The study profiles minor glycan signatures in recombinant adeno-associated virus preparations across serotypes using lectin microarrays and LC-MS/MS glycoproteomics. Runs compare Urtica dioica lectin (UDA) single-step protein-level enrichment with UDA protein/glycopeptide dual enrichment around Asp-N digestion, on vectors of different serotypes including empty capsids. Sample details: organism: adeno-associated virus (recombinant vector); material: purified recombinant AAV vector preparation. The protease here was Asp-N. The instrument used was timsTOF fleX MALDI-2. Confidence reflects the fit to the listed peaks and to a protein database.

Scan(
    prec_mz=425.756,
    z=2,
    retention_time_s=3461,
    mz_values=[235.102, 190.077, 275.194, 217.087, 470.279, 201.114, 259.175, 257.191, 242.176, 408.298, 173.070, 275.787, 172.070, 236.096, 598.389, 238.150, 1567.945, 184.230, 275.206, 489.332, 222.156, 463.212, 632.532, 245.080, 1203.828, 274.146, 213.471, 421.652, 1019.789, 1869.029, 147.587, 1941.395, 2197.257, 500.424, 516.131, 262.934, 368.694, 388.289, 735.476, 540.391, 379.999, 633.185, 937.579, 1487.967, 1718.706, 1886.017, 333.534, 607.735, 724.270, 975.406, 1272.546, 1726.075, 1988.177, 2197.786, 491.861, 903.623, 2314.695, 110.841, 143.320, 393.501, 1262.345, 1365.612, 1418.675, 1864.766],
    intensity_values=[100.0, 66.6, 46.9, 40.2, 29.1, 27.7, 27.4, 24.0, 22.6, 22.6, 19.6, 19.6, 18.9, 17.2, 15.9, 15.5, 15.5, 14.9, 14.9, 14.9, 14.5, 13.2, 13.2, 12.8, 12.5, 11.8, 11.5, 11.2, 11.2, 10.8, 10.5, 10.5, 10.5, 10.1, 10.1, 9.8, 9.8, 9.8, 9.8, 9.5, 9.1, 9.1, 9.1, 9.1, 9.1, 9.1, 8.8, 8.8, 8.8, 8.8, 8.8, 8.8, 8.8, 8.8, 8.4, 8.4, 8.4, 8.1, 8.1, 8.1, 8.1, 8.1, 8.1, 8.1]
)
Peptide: DFVTLKK - moderate, 80%; or DFVTIKK - very weak, 5%
Neutral mass: 849.497 Da
Explained peaks for the leading candidate: 235.10 -> a2, 275.21 -> y2, 388.29 -> y3, 463.21 -> b4, 489.33 -> y4, 735.48 -> y6